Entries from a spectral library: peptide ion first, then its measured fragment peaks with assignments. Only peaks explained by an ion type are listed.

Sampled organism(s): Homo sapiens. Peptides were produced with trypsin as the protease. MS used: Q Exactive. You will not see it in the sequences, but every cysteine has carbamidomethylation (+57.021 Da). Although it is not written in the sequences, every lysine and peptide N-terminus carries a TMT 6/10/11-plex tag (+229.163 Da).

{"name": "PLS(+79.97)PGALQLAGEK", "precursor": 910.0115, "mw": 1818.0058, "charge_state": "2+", "data": {"155.081": [38, "internal PG"], "226.118": [54, "internal PGA"], "230.169": [999, "cleaved tag"], "242.149": [28, "internal LQ"], "339.202": [25, "internal PGAL"], "376.274": [299, "y1"], "412.310": [138, "a2"], "440.306": [126, "b2"], "467.259": [36, "internal PGALQ"], "505.318": [37, "y2"], "509.327": [549, "b3-H3PO4"], "562.338": [178, "y3"], "606.380": [34, "b4-H3PO4"], "633.376": [139, "y4"], "663.399": [61, "b5-H3PO4"], "734.438": [48, "b6-H3PO4"], "746.460": [108, "y5"], "857.494": [46, "y6-NH3"], "861.018": [350, "p-H3PO4++"], "874.513": [45, "y6"], "975.580": [62, "b8-H3PO4"], "987.596": [27, "y7"], "1058.635": [44, "y8"], "1088.664": [45, "b9-H3PO4"], "1115.662": [46, "y9"], "1159.707": [28, "b10-H3PO4"], "1212.713": [141, "y10"]}}
Estimated confidence: almost certain, 99%

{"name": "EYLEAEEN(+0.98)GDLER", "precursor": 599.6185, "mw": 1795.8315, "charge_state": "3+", "data": {"112.086": [64, "imm(R-NH3)"], "136.076": [154, "imm(Y)"], "158.092": [120, "y1-NH3"], "173.055": [77, "internal N(+0.98)G"], "173.092": [110, "internal EA-CO"], "175.119": [736, "y1"], "201.087": [109, "internal EA"], "215.139": [44, "internal LE-CO"], "230.170": [232, "cleaved tag"], "243.133": [54, "internal LE"], "287.135": [55, "y2-NH3"], "288.083": [143, "internal N(+0.98)GD"], "304.161": [112, "y2"], "331.217": [185, "a1"], "359.212": [670, "b1"], "400.219": [60, "y3-NH3"], "417.244": [540, "y3"], "494.280": [230, "a2"], "522.275": [999, "b2"], "532.272": [91, "y4"], "589.293": [441, "y5"], "607.364": [202, "a3"], "635.358": [578, "b3"], "686.311": [52, "y6-H2O"], "687.295": [70, "y6-NH3"], "704.319": [319, "y6"], "736.405": [164, "a4"], "764.401": [713, "b4"], "807.448": [47, "a5"], "815.352": [69, "y7-H2O"], "833.362": [156, "y7"], "835.438": [178, "b5"], "964.480": [45, "b6"]}}
Estimated confidence: almost certain, 99%

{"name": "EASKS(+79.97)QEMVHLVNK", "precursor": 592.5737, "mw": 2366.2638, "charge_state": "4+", "data": {"110.071": [999, "imm(H)"], "223.155": [81, "internal HL-CO"], "230.169": [425, "cleaved tag"], "251.149": [59, "internal HL"], "331.217": [29, "a1"], "350.218": [20, "internal VHL"], "359.211": [59, "b1"], "376.275": [235, "y1"], "420.268": [21, "y5++"], "430.249": [32, "b2"], "437.772": [52, "b4++"], "472.282": [67, "b5-H3PO4++"], "490.317": [361, "y2"], "517.281": [18, "b3"], "536.312": [129, "b6-H3PO4++"], "572.361": [20, "y3-NH3"], "589.385": [425, "y3"], "600.833": [465, "b7-H3PO4++"], "649.821": [119, "b7++"], "666.353": [451, "b8-H3PO4++"], "702.470": [210, "y4"], "715.341": [72, "b8++"], "715.889": [221, "b9-H3PO4++"], "764.875": [38, "b9++"], "839.526": [50, "y5"]}}
Estimated confidence: almost certain, 99%

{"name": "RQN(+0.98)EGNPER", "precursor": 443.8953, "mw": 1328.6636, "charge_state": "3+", "data": {"112.087": [97, "imm(R-NH3)"], "157.108": [34, "y1-H2O"], "158.092": [113, "y1-NH3"], "172.071": [34, "internal GN"], "175.119": [563, "y1"], "187.071": [37, "internal EG"], "193.639": [268, "b1++"], "199.108": [125, "internal PE-CO"], "201.110": [49, "y3++"], "227.102": [212, "internal PE"], "230.170": [63, "cleaved tag"], "257.668": [173, "b2++"], "269.124": [54, "internal GNP"], "283.103": [33, "internal EGN-H2O"], "286.151": [35, "y2-H2O"], "287.134": [61, "y2-NH3"], "301.114": [34, "internal EGN"], "304.161": [44, "y2"], "315.182": [999, "b3++"], "379.703": [53, "b4++"], "384.187": [298, "y3-NH3"], "386.271": [183, "b1"], "401.214": [269, "y3"], "408.214": [55, "b5++"], "465.235": [260, "b6++"], "497.303": [121, "b2-NH3"], "498.230": [87, "y4-NH3"], "514.330": [47, "b2"], "515.258": [49, "y4"], "572.278": [224, "y5"], "612.329": [158, "b3-NH3"], "629.358": [39, "b3"], "683.311": [69, "y6-H2O"], "701.320": [476, "y6"], "929.464": [52, "b6"]}}
Estimated confidence: almost certain, 99%